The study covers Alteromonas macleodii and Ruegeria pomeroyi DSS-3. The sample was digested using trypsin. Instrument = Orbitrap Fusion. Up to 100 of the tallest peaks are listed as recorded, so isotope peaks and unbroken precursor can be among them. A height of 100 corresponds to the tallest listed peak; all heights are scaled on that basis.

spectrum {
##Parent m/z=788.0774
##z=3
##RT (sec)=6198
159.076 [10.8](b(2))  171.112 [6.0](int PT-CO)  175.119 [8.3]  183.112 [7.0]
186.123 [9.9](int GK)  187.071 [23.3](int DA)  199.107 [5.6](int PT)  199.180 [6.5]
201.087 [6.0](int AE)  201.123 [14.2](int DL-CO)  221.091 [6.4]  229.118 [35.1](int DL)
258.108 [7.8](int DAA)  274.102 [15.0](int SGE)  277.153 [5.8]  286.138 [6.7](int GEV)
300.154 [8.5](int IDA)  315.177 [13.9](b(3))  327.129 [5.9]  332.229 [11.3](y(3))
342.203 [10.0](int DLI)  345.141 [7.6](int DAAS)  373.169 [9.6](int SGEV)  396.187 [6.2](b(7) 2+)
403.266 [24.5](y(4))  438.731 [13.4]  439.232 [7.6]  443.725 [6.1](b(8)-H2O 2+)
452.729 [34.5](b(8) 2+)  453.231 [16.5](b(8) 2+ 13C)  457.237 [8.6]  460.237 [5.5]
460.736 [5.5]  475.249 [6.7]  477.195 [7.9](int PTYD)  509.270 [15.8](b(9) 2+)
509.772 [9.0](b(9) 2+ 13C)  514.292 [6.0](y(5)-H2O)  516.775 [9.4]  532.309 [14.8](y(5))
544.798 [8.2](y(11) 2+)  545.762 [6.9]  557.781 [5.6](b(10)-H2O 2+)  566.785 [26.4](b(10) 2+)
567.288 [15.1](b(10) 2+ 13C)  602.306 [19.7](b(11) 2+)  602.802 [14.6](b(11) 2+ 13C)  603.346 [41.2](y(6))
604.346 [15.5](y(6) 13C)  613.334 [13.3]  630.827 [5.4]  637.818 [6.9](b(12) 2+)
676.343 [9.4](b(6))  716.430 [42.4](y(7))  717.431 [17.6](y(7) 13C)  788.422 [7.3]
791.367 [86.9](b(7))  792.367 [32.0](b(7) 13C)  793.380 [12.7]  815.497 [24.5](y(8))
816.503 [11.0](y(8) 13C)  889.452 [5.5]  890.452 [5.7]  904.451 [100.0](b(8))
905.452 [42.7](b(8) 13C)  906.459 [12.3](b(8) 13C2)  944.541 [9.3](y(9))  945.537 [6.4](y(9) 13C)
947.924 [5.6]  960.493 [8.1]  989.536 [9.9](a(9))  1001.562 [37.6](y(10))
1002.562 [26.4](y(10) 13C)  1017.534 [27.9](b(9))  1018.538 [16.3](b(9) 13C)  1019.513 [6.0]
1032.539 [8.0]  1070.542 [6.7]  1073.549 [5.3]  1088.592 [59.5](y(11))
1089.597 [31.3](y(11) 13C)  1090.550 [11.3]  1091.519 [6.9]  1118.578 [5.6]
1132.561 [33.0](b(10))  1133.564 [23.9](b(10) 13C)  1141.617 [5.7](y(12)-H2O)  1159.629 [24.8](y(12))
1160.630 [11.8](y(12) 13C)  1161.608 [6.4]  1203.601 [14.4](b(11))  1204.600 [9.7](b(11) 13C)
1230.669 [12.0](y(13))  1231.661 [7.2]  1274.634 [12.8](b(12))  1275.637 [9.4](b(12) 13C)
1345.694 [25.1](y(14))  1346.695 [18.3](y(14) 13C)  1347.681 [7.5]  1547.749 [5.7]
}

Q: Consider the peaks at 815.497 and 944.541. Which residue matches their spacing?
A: The interval measures 129.044 and matches glutamate (E), residue mass 129.043.

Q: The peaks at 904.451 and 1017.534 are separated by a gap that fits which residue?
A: Observed 113.083, residue mass 113.084, matched to leucine or isoleucine (L/I).

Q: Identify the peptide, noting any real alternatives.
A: GTRPTYDLIDAASGEVIAEAGKK (99%)

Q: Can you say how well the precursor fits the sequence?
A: Error -3.1 ppm vs. calculated m/z 788.0798.

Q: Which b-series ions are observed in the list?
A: b2, b3, b6, b7, b8, b9, b10, b11 and b12.

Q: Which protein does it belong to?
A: DNA-directed RNA polymerase subunit beta (rpoB, Q5LMQ5, Ruegeria pomeroyi), residues 255 to 277.